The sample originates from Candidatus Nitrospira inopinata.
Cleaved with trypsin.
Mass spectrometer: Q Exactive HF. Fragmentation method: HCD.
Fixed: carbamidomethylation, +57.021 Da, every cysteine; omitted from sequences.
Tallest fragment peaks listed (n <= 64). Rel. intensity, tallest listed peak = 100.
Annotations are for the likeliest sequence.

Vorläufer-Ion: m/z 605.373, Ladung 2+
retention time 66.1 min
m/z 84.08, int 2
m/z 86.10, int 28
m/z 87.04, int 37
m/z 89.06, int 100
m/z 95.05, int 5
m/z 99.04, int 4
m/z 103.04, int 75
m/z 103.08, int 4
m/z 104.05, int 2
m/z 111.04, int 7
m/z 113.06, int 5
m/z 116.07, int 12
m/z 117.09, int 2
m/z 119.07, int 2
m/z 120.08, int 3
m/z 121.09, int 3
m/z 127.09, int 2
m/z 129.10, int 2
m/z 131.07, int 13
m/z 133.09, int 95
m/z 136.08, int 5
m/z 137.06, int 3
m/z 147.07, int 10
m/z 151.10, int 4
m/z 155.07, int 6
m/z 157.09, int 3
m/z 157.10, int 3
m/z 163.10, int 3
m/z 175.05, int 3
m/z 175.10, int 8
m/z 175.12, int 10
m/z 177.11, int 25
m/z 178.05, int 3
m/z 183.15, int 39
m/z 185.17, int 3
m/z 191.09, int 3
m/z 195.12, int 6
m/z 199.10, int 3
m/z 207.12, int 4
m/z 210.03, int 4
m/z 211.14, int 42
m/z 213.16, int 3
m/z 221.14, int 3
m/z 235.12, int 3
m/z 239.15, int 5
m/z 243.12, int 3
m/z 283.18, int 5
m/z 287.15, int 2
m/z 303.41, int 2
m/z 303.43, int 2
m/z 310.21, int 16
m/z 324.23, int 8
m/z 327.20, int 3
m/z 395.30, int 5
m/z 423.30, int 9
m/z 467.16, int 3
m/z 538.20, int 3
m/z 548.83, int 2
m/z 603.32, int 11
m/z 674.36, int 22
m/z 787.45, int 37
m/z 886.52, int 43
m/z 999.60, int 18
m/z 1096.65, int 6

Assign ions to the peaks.
175.12 y1; 603.32 y4; 674.36 y5; 787.45 y6; 886.52 y7; 999.60 y8; 1096.65 y9; 548.83 y9(2+); 211.14 b2; 324.23 b3; 423.30 b4; 183.15 a2; 395.30 a4; 310.21 PIV internal; 86.10 imm(L/I)

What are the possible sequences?
LPIVLAWLER
Match confidence: almost certain, 99%
Competing matches: none

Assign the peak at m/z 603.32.
m/z 603.32 is y4: the last 4 residues (WLER), charge 1+.

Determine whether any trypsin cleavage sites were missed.
Zero missed sites.

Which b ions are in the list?
b2, b3 and b4.